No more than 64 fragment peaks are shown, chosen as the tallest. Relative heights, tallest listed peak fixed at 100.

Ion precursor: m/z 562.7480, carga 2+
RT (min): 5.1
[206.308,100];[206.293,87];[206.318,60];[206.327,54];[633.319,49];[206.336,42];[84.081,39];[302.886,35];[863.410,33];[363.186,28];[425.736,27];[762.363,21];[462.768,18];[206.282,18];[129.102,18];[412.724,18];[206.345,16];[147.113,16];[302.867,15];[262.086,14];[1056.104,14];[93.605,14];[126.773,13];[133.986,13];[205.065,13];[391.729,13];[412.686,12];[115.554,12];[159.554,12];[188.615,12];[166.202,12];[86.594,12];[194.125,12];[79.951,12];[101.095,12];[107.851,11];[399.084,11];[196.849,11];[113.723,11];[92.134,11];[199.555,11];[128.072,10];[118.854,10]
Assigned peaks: 633.319 y6, 84.081 immonium K-NH3, 863.410 y8, 363.186 y3, 762.363 y7, 129.102 y1-H2O, 147.113 y1, 262.086 b3
Proposed sequence: GGM[Oxidation]TEAAQTDK 99%
Modifications: oxidation on M3 | Chemical formula: C43H73N13O20S | Theoretical neutral mass: 1123.4816 Da | Precursor error: -0.1 ppm | Bonds covered: 5 of 10 | Organism: Mus musculus | Residues the ladder does not order: G1-M3, A6-Q8, T9-D10

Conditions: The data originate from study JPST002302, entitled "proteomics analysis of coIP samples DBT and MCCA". This sample is of Mus musculus origin. Enzymatic digestion was performed using trypsin. Instrument: Q Exactive, HCD.